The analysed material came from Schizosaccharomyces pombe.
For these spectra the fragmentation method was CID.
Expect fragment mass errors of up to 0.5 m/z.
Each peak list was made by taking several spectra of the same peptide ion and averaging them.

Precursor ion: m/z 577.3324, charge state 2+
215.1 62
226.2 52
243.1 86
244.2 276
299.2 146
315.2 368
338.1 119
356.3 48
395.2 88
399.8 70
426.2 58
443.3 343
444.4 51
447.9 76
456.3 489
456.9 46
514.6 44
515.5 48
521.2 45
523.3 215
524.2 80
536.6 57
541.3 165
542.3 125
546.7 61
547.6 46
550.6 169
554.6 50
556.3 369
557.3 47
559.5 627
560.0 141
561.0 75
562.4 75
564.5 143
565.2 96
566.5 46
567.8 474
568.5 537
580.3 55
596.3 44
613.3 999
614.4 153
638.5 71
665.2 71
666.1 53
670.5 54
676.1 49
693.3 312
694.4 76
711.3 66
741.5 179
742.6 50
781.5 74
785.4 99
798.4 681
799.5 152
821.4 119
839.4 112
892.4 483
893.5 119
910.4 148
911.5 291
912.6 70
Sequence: ELLGQGIQAPK (0.99)
Modifications: none; Intensity explained: 69%; From protein: Eukaryotic translation initiation factor 3 subunit C (nip1, O14164); Protein positions: 652-662; Organism: Schizosaccharomyces pombe; Stretches of unproven order: E1-L2, P10-K11
Fragment matches: 215.1: a2, 243.1: b2, 244.2: y2, 315.2: y3, 338.1: b3-H2O, 356.3: b3, 395.2: b4-H2O, 399.8: y8^2, 426.2: y4-NH3, 443.3: y4, 444.4: y4 M+1, 456.3: y9^2, 523.3: b5-H2O, 541.3: b5, 556.3: y5, 557.3: y5 M+1, 568.5: parent-H2O^2, 580.3: b6-H2O, 596.3: y6-NH3, 613.3: y6, 614.4: y6 M+1, 693.3: b7-H2O, 711.3: b7, 741.5: y7, 742.6: y7 M+1, 781.5: y8-NH3, 798.4: y8, 799.5: y8 M+1, 821.4: b8-H2O, 839.4: b8, 892.4: b9-H2O, 910.4: b9, 911.5: y9, 912.6: y9 M+1